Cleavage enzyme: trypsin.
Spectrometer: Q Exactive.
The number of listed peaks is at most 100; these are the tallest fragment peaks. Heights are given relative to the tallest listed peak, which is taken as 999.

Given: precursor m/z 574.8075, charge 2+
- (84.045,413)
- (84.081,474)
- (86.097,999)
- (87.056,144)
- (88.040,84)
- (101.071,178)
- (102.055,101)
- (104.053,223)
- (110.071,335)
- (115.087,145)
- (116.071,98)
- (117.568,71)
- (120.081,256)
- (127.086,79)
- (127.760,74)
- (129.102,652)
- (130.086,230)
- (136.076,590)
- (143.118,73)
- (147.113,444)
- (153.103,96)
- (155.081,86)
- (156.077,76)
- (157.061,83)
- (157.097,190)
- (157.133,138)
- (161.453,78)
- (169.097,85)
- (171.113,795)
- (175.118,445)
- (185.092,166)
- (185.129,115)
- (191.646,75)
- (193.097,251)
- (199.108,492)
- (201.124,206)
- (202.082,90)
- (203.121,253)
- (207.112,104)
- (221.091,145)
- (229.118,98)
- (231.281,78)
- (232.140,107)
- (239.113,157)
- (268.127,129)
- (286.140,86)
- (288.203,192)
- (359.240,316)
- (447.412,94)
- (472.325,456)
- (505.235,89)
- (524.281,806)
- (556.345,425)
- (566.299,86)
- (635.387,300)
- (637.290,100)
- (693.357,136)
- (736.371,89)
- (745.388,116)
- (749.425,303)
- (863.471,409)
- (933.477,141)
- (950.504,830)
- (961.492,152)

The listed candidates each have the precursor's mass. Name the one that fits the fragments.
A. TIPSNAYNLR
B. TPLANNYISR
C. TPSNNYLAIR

C
Matched b and y ions per candidate: 3 for A, 4 for B and 11 for C.

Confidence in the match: 99%
Fragment assignments:
175.118,y1+
288.203,y2+
359.240,y3+
472.325,y4+
635.387,y5+
749.425,y6+
863.471,y7+
950.504,y8+
524.281,y9++
199.108,b2+
286.140,b3+
933.477,y8-NH3+
268.127,b3-H2O+
171.113,a2+
157.097,int(PS-CO)
157.133,int(LA-CO)
185.092,int(PS)
185.129,int(LA)
202.082,int(SN)
86.097,Imm-L/I
87.056,Imm-N
136.076,Imm-Y